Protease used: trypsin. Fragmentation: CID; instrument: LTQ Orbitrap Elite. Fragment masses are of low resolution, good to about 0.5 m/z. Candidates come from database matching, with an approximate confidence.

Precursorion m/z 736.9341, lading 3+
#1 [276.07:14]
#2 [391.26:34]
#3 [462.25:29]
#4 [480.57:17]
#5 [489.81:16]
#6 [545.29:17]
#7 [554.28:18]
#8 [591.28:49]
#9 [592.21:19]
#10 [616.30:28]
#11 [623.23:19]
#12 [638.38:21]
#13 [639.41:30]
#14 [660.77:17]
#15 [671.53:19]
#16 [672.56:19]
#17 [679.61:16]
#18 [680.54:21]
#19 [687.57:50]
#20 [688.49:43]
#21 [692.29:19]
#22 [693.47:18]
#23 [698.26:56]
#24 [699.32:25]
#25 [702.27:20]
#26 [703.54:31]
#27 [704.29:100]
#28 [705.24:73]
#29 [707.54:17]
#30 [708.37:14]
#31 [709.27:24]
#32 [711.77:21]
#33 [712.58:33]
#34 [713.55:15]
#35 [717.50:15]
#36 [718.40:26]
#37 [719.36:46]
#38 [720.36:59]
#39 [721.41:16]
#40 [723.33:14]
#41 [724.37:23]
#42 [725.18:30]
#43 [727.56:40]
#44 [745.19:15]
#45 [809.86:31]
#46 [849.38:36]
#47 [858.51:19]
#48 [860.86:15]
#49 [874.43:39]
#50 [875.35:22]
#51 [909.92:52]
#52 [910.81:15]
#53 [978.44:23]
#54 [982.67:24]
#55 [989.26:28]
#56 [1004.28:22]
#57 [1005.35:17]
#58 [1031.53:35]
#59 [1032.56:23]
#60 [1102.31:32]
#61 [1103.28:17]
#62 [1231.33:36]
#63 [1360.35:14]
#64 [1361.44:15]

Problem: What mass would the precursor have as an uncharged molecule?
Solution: Taking the proton mass 1.00728 off the m/z and then multiplying by 3 gives 2207.780 Da.

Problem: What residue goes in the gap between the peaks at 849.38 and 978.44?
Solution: The residue mass of glutamate (E) is 129.04, which matches the gap of 129.06.

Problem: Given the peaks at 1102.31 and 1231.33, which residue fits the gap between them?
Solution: The gap is 129.02, which matches glutamate (E), residue mass 129.04.

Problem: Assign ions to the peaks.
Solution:
ion	m/z
y2 +EK	276.07
y3 +D	391.26
y4 +A	462.25
y5 +E	591.28
y6 +E	720.36
y7 +E	849.38
y8 +E	978.44
y8²⁺	489.81
y9²⁺ +E	554.28
b8	989.26
b9 +I	1102.31
b10 +E	1231.33
b10²⁺	616.30
b11 +E	1360.35
b12²⁺ +E	745.19
b14²⁺ +EE	874.43
b15²⁺ +A	909.92
y6-H2O	702.27
y9-H2O²⁺	545.29
b15-H3PO4²⁺	860.86
precursor-H3PO4³⁺	704.29
y6 M+1	721.41
b9 M+1	1103.28
b11 M+1	1361.44

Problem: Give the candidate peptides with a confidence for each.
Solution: VFDDDS(+79.97)DDIEEEEEADEK (99%)

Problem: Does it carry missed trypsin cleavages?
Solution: It has none.

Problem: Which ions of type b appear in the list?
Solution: b8, b9, b10, b11, b12, b14 and b15.

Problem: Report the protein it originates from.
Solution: 17S U2 SnRNP complex component HTATSF1 (Htatsf1, Q8BGC0), residues 640 to 657.

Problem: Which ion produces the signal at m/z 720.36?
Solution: m/z 720.36 is identified as y6, representing the last 6 residues (EEADEK), charge 1+.